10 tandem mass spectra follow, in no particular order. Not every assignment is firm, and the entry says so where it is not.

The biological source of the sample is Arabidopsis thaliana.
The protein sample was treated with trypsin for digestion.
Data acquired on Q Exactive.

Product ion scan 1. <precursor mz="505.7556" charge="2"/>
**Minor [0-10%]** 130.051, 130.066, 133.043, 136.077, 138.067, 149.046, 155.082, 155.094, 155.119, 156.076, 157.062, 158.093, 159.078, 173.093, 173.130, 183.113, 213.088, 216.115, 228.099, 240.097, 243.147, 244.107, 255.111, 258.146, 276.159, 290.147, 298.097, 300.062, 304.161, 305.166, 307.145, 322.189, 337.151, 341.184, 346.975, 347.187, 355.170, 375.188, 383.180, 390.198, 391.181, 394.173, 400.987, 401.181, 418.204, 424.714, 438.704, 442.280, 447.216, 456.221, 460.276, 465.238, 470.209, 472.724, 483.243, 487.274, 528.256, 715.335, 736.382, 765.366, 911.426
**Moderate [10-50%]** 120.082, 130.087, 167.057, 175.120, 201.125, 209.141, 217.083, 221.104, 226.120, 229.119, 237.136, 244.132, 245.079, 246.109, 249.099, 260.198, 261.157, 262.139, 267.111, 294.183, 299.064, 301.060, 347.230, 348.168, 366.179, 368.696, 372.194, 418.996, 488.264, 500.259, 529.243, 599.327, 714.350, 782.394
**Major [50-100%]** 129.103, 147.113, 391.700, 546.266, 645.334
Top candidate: VEHVQQS[Formyl]R (high)
Identified fragments: y(1)-NH3 158.093 | y(1) 175.120 | a(2) 201.125 | b(2) 229.119 | y(2) 290.147 | b(3)-H2O 348.168 | b(3) 366.179 | y(6)++ 391.700 | y(3)-NH3 401.181 | y(3) 418.204 | y(7)-H2O++ 447.216 | y(7)++ 456.221 | y(4)-H2O 528.256 | y(4)-NH3 529.243 | y(4) 546.266 | y(5) 645.334 | y(6)-NH3 765.366 | y(6) 782.394

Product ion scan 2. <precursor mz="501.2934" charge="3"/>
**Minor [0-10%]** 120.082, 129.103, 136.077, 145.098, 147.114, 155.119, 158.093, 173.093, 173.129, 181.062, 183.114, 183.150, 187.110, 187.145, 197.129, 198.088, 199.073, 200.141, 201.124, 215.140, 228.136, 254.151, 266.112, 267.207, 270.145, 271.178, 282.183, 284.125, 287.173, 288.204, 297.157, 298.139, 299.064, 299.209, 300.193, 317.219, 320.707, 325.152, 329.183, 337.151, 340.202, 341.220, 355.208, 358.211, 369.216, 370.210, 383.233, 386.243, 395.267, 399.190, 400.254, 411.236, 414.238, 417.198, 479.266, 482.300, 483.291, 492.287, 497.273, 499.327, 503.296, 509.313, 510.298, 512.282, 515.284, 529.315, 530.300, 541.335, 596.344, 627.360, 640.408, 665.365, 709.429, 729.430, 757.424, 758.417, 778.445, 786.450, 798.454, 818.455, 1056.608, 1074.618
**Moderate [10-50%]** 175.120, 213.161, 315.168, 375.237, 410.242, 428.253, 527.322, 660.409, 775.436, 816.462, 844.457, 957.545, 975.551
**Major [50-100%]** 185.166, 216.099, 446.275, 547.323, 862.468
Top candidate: LVSQVISS[Formyl]LTASLR (high)
Identified fragments: int(TA-CO) 145.098 | y(1)-NH3 158.093 | int(TA) 173.093 | int(IS-CO) 173.129 | y(1) 175.120 | int(IS-H2O) 183.114 | a(2) 185.166 | int(VS) 187.110 | int(LT-CO) 187.145 | int(LT-H2O) 197.129 | int(SQ-H2O) 198.088 | int(QV-CO) 200.141 | int(IS) 201.124 | b(2) 213.161 | int(LT) 215.140 | int(SQ) 216.099 | int(QV) 228.136 | y(2)-NH3 271.178 | b(3)-H2O 282.183 | y(2) 288.204 | int(VSQ-H2O) 297.157 | b(3) 300.193 | int(VSQ) 315.168 | int(QVI) 341.220 | y(3)-NH3 358.211 | y(3) 375.237 | b(4)-H2O 410.242 | int(VSQV) 414.238 | int(SS[Formyl]LT) 417.198 | b(4) 428.253 | y(4) 446.275 | a(5) 499.327 | b(5)-H2O 509.313 | b(5)-NH3 510.298 | b(5) 527.322 | y(5)-H2O 529.315 | y(5)-NH3 530.300 | y(5) 547.323 | b(6) 640.408 | y(6) 660.409 | b(7)-H2O 709.429 | y(7)-H2O 757.424 | y(7) 775.436 | y(8)-H2O 844.457 | y(8) 862.468 | y(9)-H2O 957.545 | y(9) 975.551 | b(10) 1056.608 | y(10) 1074.618

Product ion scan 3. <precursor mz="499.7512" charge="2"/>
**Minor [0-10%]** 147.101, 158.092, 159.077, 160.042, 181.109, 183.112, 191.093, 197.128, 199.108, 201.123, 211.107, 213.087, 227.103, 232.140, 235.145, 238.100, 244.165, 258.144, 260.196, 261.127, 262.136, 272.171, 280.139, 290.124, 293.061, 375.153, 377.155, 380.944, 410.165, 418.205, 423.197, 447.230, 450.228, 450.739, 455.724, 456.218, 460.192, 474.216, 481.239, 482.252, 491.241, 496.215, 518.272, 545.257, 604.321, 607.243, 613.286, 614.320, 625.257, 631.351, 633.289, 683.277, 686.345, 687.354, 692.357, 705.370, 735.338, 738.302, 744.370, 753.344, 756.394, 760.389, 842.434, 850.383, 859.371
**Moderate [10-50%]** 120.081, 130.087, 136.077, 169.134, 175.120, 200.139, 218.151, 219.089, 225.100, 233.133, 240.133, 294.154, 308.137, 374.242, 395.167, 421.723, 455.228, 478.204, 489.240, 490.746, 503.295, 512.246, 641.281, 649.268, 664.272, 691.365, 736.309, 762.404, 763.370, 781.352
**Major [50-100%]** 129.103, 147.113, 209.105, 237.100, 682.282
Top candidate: [Formyl]-AHASTEGVAK (high)
Identified fragments: y(1)-H2O 129.103 | y(1)-NH3 130.087 | y(1) 147.113 | int(AS) 159.077 | y(2)-H2O 200.139 | y(2)-NH3 201.123 | a(2) 209.105 | y(2) 218.151 | b(2)-H2O 219.089 | b(2) 237.100 | a(3) 280.139 | b(3)-H2O 290.124 | y(6)-NH3++ 294.154 | b(3) 308.137 | y(4) 374.242 | int(STEG) 375.153 | b(4)-H2O 377.155 | b(4) 395.167 | y(9)++ 450.228 | b(5)-H2O 478.204 | prec-H2O++ 490.746 | prec-NH3++ 491.241 | b(5) 496.215 | b(6)-H2O 607.243 | b(6) 625.257 | b(7)-H2O 664.272 | b(7) 682.282 | y(7) 691.365 | y(8) 762.404 | b(8) 781.352

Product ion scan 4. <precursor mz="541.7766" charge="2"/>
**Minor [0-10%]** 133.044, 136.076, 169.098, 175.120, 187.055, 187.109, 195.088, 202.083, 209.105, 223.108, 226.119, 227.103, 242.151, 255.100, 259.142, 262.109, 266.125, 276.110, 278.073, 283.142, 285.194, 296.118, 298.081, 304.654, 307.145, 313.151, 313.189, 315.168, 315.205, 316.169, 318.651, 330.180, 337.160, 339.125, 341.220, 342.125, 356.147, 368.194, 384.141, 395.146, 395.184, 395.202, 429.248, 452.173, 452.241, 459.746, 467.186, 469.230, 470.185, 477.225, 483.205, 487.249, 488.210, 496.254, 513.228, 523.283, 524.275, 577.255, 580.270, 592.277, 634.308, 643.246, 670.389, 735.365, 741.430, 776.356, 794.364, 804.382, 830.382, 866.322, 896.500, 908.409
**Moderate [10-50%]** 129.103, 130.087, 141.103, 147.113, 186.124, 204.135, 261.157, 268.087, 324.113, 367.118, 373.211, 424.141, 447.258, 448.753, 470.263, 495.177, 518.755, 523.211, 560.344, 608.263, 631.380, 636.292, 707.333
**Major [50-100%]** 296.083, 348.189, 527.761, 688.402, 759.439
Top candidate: no confident match

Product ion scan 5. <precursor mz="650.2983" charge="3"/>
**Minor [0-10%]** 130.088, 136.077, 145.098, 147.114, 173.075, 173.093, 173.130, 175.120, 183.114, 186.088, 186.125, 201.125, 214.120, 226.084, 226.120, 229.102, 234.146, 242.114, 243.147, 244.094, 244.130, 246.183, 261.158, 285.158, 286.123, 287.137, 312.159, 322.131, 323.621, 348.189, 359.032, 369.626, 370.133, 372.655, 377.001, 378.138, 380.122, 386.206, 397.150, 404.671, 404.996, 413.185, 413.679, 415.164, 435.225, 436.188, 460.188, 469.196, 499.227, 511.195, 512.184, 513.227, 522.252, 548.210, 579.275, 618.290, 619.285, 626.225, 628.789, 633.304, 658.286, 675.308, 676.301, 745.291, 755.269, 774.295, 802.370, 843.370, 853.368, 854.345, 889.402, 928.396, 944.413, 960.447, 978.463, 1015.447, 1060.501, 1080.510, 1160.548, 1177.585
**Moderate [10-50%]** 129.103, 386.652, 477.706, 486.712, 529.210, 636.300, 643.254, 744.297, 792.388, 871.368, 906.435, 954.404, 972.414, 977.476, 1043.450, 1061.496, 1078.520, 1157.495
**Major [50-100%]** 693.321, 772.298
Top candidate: M[Oxidation]VGE[Dehydrated]NNEVTANVGGGSSSNK (moderate)
Identified fragments: y(1)-H2O 129.103 | y(1)-NH3 130.088 | int(TA-CO) 145.098 | y(1) 147.114 | int(TA) 173.093 | int(VT-CO) 173.130 | b(2)-CH4SO 183.114 | int(AN) 186.088 | int(NV-CO) 186.125 | int(VT) 201.125 | int(NV) 214.120 | int(E[Dehydrated]N) 226.084 | b(2)-H2O 229.102 | y(2)-H2O 243.147 | int(NE) 244.094 | y(2)-NH3 244.130 | y(2) 261.158 | int(ANV) 285.158 | b(3)-H2O 286.123 | int(TAN) 287.137 | y(3) 348.189 | int(VTAN) 386.206 | b(4)-H2O 397.150 | b(4) 415.164 | y(4) 435.225 | b(5)-H2O 511.195 | b(5)-NH3 512.184 | y(5) 522.252 | b(5) 529.210 | y(6) 579.275 | y(7)-H2O 618.290 | b(6)-NH3 626.225 | y(7) 636.300 | b(6) 643.254 | y(8)-H2O 675.308 | y(8)-NH3 676.301 | y(8) 693.321 | a(7) 744.297 | b(7)-NH3 755.269 | b(7) 772.298 | y(9) 792.388 | y(18)-NH3++ 843.370 | b(8)-NH3 854.345 | b(8) 871.368 | y(10)-NH3 889.402 | y(10) 906.435 | a(9) 944.413 | b(9)-H2O 954.404 | y(11)-NH3 960.447 | b(9) 972.414 | y(11) 977.476 | b(10) 1043.450 | y(12)-H2O 1060.501 | y(12)-NH3 1061.496 | y(12) 1078.520 | b(11) 1157.495 | y(13)-NH3 1160.548 | y(13) 1177.585

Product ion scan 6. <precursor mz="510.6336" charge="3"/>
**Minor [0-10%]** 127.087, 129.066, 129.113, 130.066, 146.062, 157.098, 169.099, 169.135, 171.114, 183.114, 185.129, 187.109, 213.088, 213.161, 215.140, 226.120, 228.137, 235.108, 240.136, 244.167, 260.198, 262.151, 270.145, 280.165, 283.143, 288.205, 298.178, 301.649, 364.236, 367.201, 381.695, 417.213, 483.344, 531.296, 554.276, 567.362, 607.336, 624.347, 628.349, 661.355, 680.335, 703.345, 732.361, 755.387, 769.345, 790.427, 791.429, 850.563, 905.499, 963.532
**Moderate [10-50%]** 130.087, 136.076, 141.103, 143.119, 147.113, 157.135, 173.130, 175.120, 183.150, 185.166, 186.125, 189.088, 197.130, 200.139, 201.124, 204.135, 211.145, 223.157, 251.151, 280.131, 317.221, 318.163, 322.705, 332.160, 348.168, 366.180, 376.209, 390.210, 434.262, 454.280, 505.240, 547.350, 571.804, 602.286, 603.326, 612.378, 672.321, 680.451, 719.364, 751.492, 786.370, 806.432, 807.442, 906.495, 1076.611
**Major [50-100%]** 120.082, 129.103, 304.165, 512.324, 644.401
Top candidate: HLDEK[Carbamidomethyl]VALLHLGK (moderate) / HLDE[Carbamidomethyl]KVALLHLGK (very low)
Identified fragments (top candidate): y(1)-H2O 129.103 | y(1)-NH3 130.087 | y(1) 147.113 | y(2)-H2O 186.125 | y(2)-NH3 187.109 | y(2) 204.135 | a(2) 223.157 | b(2) 251.151 | y(3) 317.221 | b(5)-NH3++ 332.160 | b(3)-H2O 348.168 | int(LLH) 364.236 | b(3) 366.180 | b(6)-NH3++ 381.695 | b(6)++ 390.210 | b(7)-NH3++ 417.213 | y(4) 454.280 | y(5) 567.362 | b(10)++ 607.336 | b(5) 680.335 | y(6) 680.451 | y(7) 751.492 | y(8) 850.563 | b(8) 963.532 | b(9) 1076.611

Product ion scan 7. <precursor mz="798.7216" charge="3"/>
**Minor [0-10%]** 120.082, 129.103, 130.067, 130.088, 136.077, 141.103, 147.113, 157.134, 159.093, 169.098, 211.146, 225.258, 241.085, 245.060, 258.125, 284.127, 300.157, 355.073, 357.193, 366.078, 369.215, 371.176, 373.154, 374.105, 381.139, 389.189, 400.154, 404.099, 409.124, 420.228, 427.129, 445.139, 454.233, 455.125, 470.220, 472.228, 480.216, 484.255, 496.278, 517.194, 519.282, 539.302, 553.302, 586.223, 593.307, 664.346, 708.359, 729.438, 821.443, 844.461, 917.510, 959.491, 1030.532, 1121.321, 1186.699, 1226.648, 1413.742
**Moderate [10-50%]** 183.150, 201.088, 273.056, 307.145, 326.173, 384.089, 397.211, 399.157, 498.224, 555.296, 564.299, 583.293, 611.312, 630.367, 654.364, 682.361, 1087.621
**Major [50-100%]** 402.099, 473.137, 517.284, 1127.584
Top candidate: C[Pyro-carbamidomethyl]EEAIPLDAWVPADDVLPLC[Carbamidomethyl]K (moderate)
Identified fragments: y(1)-H2O 129.103 | y(1)-NH3 130.088 | int(PA-CO) 141.103 | y(1) 147.113 | imm(W) 159.093 | int(PA) 169.098 | int(IP-CO) 183.150 | int(EA) 201.088 | int(IP) 211.146 | a(2) 245.060 | int(AW) 258.125 | b(2) 273.056 | int(PAD) 284.127 | int(LDA) 300.157 | y(2) 307.145 | int(PLD) 326.173 | int(AWV) 357.193 | int(PLC[Carbamidomethyl]) 371.176 | int(DAW) 373.154 | a(3) 374.105 | b(3)-H2O 384.089 | int(PLDA) 397.211 | b(3) 402.099 | y(3) 420.228 | a(4) 445.139 | b(4)-H2O 455.125 | b(4) 473.137 | int(PADDV) 498.224 | y(4) 517.284 | y(10)-H2O++ 555.296 | y(10)++ 564.299 | int(PLDAW) 583.293 | b(5) 586.223 | int(PADDVL) 611.312 | y(5) 630.367 | int(PLDAWV) 682.361 | y(6) 729.438 | y(7) 844.461 | y(8) 959.491 | y(9) 1030.532 | y(10) 1127.584 | y(11) 1226.648

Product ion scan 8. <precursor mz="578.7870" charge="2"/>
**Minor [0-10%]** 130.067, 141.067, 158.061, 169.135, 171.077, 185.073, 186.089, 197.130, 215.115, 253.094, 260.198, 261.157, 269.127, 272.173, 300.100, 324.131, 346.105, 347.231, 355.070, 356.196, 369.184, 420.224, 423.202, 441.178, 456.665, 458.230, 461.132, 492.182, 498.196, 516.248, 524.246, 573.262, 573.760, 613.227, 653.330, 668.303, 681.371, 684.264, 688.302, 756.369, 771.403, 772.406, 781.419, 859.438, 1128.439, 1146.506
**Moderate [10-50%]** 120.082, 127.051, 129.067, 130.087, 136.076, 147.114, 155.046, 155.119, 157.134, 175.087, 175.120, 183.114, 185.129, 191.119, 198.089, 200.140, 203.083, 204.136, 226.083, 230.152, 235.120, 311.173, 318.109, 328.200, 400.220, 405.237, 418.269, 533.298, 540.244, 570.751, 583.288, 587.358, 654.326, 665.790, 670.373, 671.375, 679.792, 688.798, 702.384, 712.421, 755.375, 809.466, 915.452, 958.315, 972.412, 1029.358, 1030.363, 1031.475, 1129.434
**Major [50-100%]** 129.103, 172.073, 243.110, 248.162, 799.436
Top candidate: GNADPN[Deamidated]NNVLK (high)
Identified fragments: y(1)-H2O 129.103 | y(1)-NH3 130.087 | y(1) 147.114 | b(2)-NH3 155.046 | b(2) 172.073 | a(3) 215.115 | b(3)-NH3 226.083 | b(3) 243.110 | y(2) 260.198 | y(7)++ 400.220 | int(PN[Deamidated]NN) 441.178 | int(PN[Deamidated]NNV) 540.244 | y(5) 587.358 | int(PN[Deamidated]NNVL) 653.330 | b(7) 684.264 | y(6) 702.384 | y(7) 799.436

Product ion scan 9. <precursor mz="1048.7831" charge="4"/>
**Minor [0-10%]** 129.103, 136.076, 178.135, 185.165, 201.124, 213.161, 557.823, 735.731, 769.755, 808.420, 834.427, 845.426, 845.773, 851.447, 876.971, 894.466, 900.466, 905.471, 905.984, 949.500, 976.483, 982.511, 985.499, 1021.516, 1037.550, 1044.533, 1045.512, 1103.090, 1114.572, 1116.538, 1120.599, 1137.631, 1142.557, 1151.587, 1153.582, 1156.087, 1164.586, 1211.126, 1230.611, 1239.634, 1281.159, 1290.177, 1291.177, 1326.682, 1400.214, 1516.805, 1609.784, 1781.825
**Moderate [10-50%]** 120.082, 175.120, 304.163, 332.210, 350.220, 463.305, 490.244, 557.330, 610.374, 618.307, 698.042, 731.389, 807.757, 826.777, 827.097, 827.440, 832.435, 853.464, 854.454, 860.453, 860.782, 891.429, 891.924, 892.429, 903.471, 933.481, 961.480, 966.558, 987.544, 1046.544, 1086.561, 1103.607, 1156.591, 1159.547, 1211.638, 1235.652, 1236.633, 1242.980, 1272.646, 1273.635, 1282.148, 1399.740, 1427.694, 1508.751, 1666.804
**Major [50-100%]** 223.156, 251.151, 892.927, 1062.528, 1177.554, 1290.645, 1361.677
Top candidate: HIVIFGGEIAMDPRAHVGPGQ[Deamidated]LIDGTFALDTETLQWER as its M+1 isotope (low) / HIVIFGGEIAMDPRAHVGPGQLIDGTFALDTETLQWER as its M+2 isotope (very low)
Identified fragments (top candidate): imm(F) 120.082 | y(1) 175.120 | int(IV-CO) 185.165 | int(IV) 213.161 | a(2) 223.156 | b(2) 251.151 | y(2) 304.163 | b(3)-H2O 332.210 | b(3) 350.220 | b(4) 463.305 | y(3) 490.244 | b(5) 610.374 | y(4) 618.307 | y(5) 731.389 | y(6) 832.435 | b(8) 853.464 | y(15)++ 891.429 | y(15)++ M+1 891.924 | y(7) 961.480 | b(9) 966.558 | y(8)-NH3 1045.512 | y(8) 1062.528 | y(31)+++ 1156.591 | y(9)-H2O 1159.547 | y(9) 1177.554 | y(10)-H2O 1272.646 | y(10) 1290.645 | y(11) 1361.677 | y(12) 1508.751 | y(13) 1609.784 | y(14) 1666.804 | y(15) 1781.825

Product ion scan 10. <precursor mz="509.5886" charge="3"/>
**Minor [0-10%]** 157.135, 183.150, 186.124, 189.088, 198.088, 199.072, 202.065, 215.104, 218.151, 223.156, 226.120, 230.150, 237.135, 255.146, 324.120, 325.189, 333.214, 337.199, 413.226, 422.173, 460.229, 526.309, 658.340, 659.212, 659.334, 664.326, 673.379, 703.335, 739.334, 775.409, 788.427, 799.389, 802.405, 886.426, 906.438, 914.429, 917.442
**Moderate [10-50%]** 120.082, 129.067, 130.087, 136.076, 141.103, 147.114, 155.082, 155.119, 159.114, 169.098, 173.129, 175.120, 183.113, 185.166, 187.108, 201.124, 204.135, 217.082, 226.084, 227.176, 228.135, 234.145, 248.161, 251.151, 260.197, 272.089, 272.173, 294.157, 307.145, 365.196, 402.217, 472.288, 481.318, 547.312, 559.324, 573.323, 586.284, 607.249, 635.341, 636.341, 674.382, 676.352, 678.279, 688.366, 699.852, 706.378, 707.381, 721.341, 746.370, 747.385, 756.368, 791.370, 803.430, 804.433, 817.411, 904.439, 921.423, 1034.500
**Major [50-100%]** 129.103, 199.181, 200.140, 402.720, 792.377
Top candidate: GAAGVHIEDQS[Formyl]SVTK (low) / GAAGVHIEDQSS[Formyl]VTK (low)
Identified fragments (top candidate): b(2) 129.067 | y(1)-H2O 129.103 | y(1)-NH3 130.087 | y(1) 147.114 | y(2)-H2O 230.150 | y(2) 248.161 | y(10)++ 586.284 | y(6)-H2O 659.334 | y(12)++ 664.326 | y(13)++ 699.852 | y(7) 792.377 | y(8) 921.423 | y(9) 1034.500